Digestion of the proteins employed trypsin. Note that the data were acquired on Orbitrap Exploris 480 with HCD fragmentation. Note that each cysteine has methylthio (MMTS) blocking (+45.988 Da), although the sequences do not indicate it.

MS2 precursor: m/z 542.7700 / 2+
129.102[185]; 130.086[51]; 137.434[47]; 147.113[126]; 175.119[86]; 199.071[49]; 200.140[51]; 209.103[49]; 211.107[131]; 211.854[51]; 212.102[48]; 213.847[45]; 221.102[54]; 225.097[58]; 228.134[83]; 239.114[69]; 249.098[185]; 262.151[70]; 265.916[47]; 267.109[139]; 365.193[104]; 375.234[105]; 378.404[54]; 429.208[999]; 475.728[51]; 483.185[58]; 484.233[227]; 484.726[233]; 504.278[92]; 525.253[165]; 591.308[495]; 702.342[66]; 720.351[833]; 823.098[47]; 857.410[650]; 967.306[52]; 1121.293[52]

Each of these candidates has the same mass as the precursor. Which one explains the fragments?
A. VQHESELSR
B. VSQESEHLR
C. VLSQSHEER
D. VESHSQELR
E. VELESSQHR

Chosen: A (VQHESELSR).

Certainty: high
What each peak is: 429.208 is y7++, 720.351 is y6, 857.410 is y7, 591.308 is y5, 484.726 is y8-NH3++, 484.233 is y8-H2O++, 249.098 is int(HE-H2O), 267.109 is int(HE), 211.107 is b2-NH3, 375.234 is y3, 365.193 is b3, 504.278 is y4, 175.119 is y1, 228.134 is b2, 262.151 is y2, 239.114 is int(HE-CO), 702.342 is y6-H2O, 483.185 is int(HESE), 200.140 is a2